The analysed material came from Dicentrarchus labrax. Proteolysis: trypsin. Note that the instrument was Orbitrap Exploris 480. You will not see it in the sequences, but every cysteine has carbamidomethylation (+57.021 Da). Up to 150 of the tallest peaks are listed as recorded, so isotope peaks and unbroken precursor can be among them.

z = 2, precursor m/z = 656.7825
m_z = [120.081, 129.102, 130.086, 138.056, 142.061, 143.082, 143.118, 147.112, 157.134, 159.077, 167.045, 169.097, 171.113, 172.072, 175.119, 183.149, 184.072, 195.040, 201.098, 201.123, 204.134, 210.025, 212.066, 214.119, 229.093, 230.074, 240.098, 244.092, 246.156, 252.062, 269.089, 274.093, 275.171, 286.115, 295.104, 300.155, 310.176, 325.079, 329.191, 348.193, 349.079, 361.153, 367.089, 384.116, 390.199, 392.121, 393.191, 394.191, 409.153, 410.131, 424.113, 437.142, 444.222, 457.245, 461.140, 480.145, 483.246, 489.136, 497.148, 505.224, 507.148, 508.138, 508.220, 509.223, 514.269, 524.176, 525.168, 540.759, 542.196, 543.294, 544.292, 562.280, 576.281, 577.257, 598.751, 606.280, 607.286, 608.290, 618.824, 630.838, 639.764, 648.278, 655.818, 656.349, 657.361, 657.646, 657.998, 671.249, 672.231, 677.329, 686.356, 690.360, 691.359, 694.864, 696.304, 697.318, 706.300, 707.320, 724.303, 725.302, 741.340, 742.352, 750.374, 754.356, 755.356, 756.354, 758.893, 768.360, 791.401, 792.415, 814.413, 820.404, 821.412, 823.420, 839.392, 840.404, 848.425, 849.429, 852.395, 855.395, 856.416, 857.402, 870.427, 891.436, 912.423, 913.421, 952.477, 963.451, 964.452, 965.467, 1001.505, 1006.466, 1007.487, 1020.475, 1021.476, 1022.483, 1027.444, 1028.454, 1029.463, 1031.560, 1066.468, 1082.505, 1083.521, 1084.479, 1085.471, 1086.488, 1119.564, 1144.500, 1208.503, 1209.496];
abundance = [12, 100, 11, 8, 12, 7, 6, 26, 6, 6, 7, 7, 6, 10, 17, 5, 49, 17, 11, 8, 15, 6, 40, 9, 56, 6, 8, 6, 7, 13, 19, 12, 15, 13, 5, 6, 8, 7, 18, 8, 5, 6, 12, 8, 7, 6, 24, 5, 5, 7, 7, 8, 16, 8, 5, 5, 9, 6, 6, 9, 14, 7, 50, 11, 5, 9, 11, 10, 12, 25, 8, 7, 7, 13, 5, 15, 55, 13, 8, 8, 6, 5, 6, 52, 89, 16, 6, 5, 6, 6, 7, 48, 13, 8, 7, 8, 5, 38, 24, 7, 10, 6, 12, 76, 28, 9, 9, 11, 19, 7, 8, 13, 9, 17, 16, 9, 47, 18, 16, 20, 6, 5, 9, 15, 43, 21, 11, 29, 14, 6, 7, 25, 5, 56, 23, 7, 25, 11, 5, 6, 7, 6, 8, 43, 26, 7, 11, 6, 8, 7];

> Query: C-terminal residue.
Arginine (R).

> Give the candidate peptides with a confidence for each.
{"NNGDGTFVDM(+15.99)AR": "very strong, 99%"}

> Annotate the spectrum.
120.081 = immonium F, 175.119 = y1, 201.098 = a2, 212.066 = b2-17, 229.093 = b2, 246.156 = y2, 269.089 = b3-17, 286.115 = b3, 329.191 = y3-64, 348.193 = int TFV, 384.116 = b4-17, 393.191 = y3, 394.191 = y3 M+1, 444.222 = y4-64, 505.224 = y9-18^2, 508.220 = y4, 509.223 = y4 M+1, 607.286 = y5, 608.290 = y5 M+1, 690.360 = y6-64, 691.359 = y6-64 M+1, 754.356 = y6, 755.356 = y6 M+1, 756.354 = y6 M+2, 791.401 = y7-64, 848.425 = y8-64, 849.429 = y8-64 M+1, 855.395 = y7, 912.423 = y8, 913.421 = y8 M+1, 963.451 = y9-64, 964.452 = y9-64 M+1, 1020.475 = y10-64, 1021.476 = y10-64 M+1, 1022.483 = y10-64 M+2, 1027.444 = y9, 1028.454 = y9 M+1, 1029.463 = y9 M+2, 1066.468 = y10-18, 1084.479 = y10
Looks chimeric with: AAAM(+15.99)LAASYDNAK [z=2] - 143.082 = b2, 147.112 = y1, 214.119 = b3, 361.153 = b4, 697.318 = y6, 839.392 = y8, 952.477 = y9